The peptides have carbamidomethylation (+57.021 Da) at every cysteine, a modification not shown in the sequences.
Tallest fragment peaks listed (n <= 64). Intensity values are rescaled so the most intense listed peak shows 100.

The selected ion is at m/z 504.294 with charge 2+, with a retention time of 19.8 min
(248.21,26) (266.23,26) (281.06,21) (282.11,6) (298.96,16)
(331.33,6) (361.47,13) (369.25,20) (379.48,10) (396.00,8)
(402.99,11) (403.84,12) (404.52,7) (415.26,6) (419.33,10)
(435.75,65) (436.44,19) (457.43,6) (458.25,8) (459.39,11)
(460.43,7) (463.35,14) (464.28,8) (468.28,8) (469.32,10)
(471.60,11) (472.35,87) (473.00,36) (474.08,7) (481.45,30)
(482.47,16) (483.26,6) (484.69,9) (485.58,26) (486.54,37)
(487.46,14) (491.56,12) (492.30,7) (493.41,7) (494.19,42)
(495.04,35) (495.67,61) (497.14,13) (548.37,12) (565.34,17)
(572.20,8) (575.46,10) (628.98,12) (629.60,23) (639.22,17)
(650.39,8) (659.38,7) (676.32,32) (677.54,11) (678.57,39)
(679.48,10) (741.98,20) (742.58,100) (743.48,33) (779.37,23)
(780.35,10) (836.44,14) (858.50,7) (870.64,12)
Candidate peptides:
1. HKIM[Oxidation]LPPR 0.98
Modifications: oxidation on M4
Elemental formula: C45H78N14O10S
Protein: V-type proton ATPase catalytic subunit A (Atp6v1a, P50516)
Species: Mus musculus
Precursor neutral mass: 1006.573 Da
Labelled peaks:
mz,ion
248.21,b2-H2O
266.23,b2
369.25,y3
379.48,b3
435.75,y7^2
495.67,precursor-H2O^2
629.60,y5
742.58,y6
743.48,y6+i
870.64,y7

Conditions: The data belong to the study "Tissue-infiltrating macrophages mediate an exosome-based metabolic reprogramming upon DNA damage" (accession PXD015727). Sample species: Mus musculus. The study asks how persistent DNA damage in macrophages lacking the ERCC1-XPF repair endonuclease drives extracellular vesicle secretion and systemic metabolic changes. For proteomics, conditioned serum-free media from Ercc1-deficient (Er1F/-) and control (Er1F/+) bone marrow-derived macrophages were separated by SDS-PAGE. Each lane was cut into gel slices and analysed by label-free LC-MS/MS. Sample details: run type: fraction series; material: bone marrow-derived macrophage conditioned medium; medium: serum-free medium; time: 24 hours culture; extract: SDS-PAGE gel slices, in-gel trypsin digest. Protein digestion was performed with trypsin. These spectra were measured on LTQ Orbitrap. Fragment masses are of low resolution, good to about 0.5 m/z.